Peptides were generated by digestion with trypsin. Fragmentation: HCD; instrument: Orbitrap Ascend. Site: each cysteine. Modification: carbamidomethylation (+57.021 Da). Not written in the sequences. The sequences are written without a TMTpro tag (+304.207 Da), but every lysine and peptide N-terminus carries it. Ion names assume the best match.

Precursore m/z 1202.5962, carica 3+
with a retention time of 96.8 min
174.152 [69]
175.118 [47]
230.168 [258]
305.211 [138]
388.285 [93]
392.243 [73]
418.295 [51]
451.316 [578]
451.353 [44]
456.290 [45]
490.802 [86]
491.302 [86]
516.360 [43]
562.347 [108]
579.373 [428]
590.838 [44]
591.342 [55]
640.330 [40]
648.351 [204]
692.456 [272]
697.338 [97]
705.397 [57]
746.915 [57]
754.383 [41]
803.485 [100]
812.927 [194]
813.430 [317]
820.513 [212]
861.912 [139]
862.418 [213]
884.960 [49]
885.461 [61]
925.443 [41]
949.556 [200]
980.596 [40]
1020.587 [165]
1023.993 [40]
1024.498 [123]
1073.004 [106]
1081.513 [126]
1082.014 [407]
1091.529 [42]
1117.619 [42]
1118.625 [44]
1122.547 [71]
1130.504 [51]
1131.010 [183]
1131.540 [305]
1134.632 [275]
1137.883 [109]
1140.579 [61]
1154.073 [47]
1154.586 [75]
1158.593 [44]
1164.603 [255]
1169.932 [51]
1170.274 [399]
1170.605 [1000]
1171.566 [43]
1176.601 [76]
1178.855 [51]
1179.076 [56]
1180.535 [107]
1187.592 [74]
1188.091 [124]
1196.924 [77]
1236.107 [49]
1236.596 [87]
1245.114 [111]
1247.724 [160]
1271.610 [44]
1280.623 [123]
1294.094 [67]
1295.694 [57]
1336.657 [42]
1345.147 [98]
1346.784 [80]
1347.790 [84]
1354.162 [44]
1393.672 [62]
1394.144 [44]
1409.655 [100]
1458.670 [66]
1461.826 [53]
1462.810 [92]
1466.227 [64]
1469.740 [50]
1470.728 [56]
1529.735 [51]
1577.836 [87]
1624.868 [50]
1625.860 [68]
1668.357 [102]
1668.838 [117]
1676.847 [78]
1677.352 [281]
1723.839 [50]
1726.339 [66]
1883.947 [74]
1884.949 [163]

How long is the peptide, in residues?
It has 24 residues.

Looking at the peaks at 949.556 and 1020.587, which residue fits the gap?
It works out to 71.031, which fits alanine (A) (residue mass 71.037).

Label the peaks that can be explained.
ion	m/z
y1	451.316
y2	579.373
y3	692.456
y4	820.513
y5	949.556
y6	1020.587
y7	1134.632
y8	1247.724
y9	1346.784
y14	1883.947
b1	392.243
b3(2+)	456.290
b7	1393.672
b7(2+)	697.338
b10(2+)	861.912
b15(2+)	1130.504
y2-17	562.347
y4-17	803.485
b4-98	980.596
b4-98(2+)	490.802
b6-98(2+)	590.838
b7-98	1295.694
b7-98(2+)	648.351
b10-98(2+)	812.927
b12-98(2+)	884.960
b14-98(2+)	1023.993
b15-98(2+)	1081.513
b17-98(2+)	1187.592
prec-98(3+)	1169.932
prec-17(3+)	1196.924
intact tag	305.211
b4-98(2+) iso1	491.302
b6-98(2+) iso1	591.342
b10-98(2+) iso1	813.430
b10(2+) iso1	862.418
b12-98(2+) iso1	885.461
b17-98(2+) iso1	1188.091
y9 iso1	1347.790
y14 iso1	1884.949

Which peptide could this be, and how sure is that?
SSKS[Phospho]AEDLTDGSYDDVLNAEQLQK
Match confidence: 0.85
Next best: SS[Phospho]KSAEDLTDGSYDDVLNAEQLQK, 0.10
The site of the modification is ambiguous.

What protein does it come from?
Isoform 2 of Armadillo repeat-containing protein 10 (ARMC10, Q8N2F6-2, Homo sapiens), residues 42 to 65 (other genes whose proteins hold it: 1).

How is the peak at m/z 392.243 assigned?
The peak at m/z 392.243 is the ion b1, which here means the first residue (S), charge 1+.

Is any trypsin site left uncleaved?
After K3; 1 in total.